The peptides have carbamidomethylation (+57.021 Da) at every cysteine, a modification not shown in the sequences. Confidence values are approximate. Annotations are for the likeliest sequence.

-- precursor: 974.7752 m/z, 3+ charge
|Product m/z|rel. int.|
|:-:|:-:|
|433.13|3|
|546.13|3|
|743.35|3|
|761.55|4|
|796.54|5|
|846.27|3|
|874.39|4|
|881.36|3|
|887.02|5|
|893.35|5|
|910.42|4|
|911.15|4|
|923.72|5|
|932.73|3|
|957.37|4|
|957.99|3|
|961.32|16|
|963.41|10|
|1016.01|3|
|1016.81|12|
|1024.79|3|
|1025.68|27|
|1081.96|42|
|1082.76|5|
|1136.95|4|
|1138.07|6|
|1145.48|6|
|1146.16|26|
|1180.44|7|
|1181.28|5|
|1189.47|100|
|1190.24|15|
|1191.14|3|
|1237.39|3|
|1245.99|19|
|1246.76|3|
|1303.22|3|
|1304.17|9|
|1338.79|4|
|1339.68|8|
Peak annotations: y13++ 796.54, y15++ 910.42, y16++ 961.32, y18++ 1081.96, y20++ 1189.47, y21++ 1245.99, y22++ 1303.22, y23++ 1338.79, b4 433.13, b5 546.13, b8 874.39, y17-H2O++ 1016.01, b7-H2O 743.35
Matches: {"MDADLSQLQTEVEEAVQECRNAEEK": "90%"}
Modified residues: only the fixed ones; Formula: C117H192N34O49S2; Theoretical neutral mass: 2921.3019 Da; Precursor error: +0.6 ppm; Explained intensity: 52%; From protein: Myosin-7 (Myh7, Q91Z83); Location: 1730-1754; Taxon: Mus musculus

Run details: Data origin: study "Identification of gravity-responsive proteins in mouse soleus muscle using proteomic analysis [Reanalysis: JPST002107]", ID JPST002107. Organism: Mus musculus. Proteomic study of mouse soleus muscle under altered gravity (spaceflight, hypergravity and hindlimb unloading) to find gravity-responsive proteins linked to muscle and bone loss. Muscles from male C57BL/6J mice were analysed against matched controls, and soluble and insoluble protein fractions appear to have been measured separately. Sample details: strain: C57BL/6J; material: soleus muscle; treatment: hypergravity. The peptides result from digestion with trypsin. The peptides were measured on LTQ Orbitrap Elite. Fragment masses are of low resolution, good to about 0.5 m/z.